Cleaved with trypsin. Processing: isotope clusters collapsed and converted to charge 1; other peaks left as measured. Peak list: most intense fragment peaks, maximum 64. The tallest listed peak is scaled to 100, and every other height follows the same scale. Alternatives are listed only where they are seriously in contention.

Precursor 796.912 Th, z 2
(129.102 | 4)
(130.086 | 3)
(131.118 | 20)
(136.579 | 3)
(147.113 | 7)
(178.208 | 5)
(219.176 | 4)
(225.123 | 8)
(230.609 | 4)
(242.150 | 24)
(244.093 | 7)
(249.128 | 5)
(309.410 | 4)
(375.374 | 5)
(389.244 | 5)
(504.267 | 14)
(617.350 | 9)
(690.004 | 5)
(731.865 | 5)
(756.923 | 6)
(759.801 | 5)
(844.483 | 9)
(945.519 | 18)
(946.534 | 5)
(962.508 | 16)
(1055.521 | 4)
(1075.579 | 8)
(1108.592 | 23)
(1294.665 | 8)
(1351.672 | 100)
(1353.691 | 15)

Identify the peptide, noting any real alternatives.
IQGGEYTNLIDLEK [0.99]

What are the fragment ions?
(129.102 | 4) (y1-H2O)
(130.086 | 3) (y1-NH3)
(131.118 | 20) (n/a)
(136.579 | 3) (n/a)
(147.113 | 7) (y1)
(178.208 | 5) (n/a)
(219.176 | 4) (n/a)
(225.123 | 8) (b2-NH3)
(230.609 | 4) (n/a)
(242.150 | 24) (b2)
(244.093 | 7) (int GGE)
(249.128 | 5) (n/a)
(309.410 | 4) (n/a)
(375.374 | 5) (n/a)
(389.244 | 5) (y3)
(504.267 | 14) (y4)
(617.350 | 9) (y5)
(690.004 | 5) (n/a)
(731.865 | 5) (y13-NH3²⁺)
(756.923 | 6) (n/a)
(759.801 | 5) (n/a)
(844.483 | 9) (y7)
(945.519 | 18) (y8)
(946.534 | 5) (n/a)
(962.508 | 16) (n/a)
(1055.521 | 4) (n/a)
(1075.579 | 8) (n/a)
(1108.592 | 23) (y9)
(1294.665 | 8) (y11)
(1351.672 | 100) (y12)
(1353.691 | 15) (n/a)